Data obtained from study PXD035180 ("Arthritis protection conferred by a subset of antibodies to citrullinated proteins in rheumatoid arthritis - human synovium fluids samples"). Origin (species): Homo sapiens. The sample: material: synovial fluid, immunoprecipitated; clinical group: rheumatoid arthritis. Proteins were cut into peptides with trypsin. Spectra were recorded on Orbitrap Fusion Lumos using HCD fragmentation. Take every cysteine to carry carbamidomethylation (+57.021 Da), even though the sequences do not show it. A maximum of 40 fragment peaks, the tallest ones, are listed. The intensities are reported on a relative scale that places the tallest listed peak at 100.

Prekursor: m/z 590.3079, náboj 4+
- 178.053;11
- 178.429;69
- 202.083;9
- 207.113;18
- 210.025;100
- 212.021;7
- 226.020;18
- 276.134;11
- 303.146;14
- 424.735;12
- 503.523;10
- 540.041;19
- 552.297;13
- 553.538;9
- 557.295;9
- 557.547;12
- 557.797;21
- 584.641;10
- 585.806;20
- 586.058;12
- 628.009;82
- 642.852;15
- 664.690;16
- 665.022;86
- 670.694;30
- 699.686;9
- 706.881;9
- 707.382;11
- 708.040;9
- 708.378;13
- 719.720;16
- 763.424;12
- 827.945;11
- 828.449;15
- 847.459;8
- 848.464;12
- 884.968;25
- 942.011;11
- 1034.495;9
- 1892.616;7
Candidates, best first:
#1 GGSFQLNELQGLKSCHTGLRR 90%
PTMs: only the fixed ones; Calculated mass: 2357.2022 Da; Precursor error: +0.1 ppm; Matched intensity: 39%; Bonds covered: 9 of 20; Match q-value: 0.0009; Precursor neutral mass: 2357.202 Da; Residues the ladder does not order: G1-S3, G11-L12, K13-R21
Annotated peaks: 202.083 b3 | 540.041 y18++++ | 552.297 y14+++ | 557.797 y9++ | 585.806 parent-H2O++++ | 586.058 parent-NH3++++ | 628.009 y16+++ | 642.852 y11++ | 670.694 y17+++ | 706.881 y12++ | 707.382 y12++ isotope | 719.720 y18+++ | 763.424 y13++ | 827.945 y14++ | 828.449 y14++ isotope | 884.968 y15++